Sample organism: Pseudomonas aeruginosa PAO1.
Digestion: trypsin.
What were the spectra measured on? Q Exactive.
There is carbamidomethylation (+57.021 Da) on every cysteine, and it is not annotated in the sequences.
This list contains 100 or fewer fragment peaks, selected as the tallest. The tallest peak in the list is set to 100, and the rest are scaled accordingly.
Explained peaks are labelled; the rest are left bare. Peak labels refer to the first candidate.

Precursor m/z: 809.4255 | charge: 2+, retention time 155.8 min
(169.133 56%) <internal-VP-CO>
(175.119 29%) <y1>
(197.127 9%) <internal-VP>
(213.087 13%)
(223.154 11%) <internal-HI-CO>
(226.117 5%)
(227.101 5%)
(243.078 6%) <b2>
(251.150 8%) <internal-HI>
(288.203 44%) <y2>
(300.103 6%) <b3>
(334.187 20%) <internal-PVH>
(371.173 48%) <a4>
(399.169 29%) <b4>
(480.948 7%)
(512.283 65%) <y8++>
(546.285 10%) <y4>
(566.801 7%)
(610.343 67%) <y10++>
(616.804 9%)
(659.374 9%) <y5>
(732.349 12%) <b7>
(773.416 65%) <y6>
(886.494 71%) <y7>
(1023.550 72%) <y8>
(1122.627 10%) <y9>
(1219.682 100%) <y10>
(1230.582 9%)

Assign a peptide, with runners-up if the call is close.
[-17.0265]-QMGVPVHINIEEIR (confidence 99%)

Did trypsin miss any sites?
The peptide contains none.

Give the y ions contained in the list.
y1, y2, y4, y5, y6, y7, y8, y9 and y10.